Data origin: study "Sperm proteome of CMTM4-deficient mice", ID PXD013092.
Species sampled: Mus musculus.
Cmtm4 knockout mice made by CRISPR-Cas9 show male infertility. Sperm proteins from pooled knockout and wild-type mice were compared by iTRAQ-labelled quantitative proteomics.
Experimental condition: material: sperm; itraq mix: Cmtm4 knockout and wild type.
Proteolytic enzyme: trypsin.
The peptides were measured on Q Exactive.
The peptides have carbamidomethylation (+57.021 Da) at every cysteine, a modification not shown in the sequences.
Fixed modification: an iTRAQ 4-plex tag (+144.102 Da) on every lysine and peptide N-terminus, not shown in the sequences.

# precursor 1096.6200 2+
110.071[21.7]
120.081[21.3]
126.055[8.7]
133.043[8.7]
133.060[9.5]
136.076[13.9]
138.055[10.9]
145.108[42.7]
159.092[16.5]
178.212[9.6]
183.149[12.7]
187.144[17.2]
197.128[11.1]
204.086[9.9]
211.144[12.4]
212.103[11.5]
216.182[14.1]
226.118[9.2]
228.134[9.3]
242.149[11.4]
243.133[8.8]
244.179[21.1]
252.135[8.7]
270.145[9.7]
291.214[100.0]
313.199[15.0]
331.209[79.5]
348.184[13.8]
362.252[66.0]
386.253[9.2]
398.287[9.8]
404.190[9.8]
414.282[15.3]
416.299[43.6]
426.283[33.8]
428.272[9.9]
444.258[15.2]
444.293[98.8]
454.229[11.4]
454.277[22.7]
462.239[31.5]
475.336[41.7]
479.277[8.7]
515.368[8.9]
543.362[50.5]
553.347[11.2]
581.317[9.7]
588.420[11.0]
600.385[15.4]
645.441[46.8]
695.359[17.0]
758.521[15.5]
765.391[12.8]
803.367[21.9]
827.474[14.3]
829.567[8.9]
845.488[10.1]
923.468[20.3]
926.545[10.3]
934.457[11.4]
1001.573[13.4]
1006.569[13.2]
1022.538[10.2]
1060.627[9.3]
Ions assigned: 291.214 (y1), 362.252 (y2), 475.336 (y3), 588.420 (y4), 645.441 (y5), 758.521 (y6), 829.567 (y7), 1060.627 (y9), 244.179 (b1), 331.209 (b2), 444.293 (b3), 543.362 (b4), 600.385 (b5), 845.488 (b8), 1001.573 (b10), 313.199 (b2-H2O), 426.283 (b3-H2O), 827.474 (b8-H2O), 926.545 (b9-H2O), 216.182 (a1), 416.299 (a3), 515.368 (a4), 242.149 (AIG internal), 133.043 (immonium C(cam)), 145.108 (whole tag)
Peptide call: VSIVGTGSVGMACAIGIIAK 99%
PTMs: only the fixed ones | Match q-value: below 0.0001 | Source protein: L-lactate dehydrogenase (Ldhal6b, Q8BVP2) | Location: 73-92 | Measured neutral mass: 2191.225 Da